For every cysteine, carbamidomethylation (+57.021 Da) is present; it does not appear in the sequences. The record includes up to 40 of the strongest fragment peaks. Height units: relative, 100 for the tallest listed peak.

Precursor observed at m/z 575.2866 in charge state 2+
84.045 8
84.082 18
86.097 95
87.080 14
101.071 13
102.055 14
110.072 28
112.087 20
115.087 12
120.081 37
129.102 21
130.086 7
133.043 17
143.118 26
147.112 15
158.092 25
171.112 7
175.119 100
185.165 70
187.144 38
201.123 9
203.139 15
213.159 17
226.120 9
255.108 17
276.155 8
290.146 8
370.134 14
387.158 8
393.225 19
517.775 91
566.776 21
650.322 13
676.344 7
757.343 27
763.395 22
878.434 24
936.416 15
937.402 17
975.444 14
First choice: DRDIQEFAR
Confidence: 99%
Mods: none; Error: +1.1 ppm; Intensity explained: 61%; Bond coverage: 6 of 8; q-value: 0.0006; From protein: 2-octaprenylphenol hydroxylase (Pden_4510, A1BAN0); Species: Paracoccus denitrificans; Residues whose order the peaks leave open: Q5-E6, F7-A8
Ions assigned:
84.045: imm. E-H2O
86.097: imm. L/I
101.071: imm. Q
102.055: imm. E
112.087: imm. R-NH3
120.081: imm. F
158.092: y1-NH3
175.119: y1
255.108: b2-NH3
370.134: b3-NH3
387.158: b3
393.225: y3
517.775: y8++
566.776: precursor-NH3++
650.322: y5
757.343: b6
763.395: y6
878.434: y7
975.444: b8

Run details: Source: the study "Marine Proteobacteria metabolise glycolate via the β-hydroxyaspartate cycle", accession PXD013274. The sample was obtained from Paracoccus denitrificans PD1222. Sample details: strain: PD1222; material: cells; time: mid-exponential phase; extract: SDS lysate, tryptic peptides (SP3). The proteins were cleaved with trypsin. For these measurements the instrument was Q Exactive.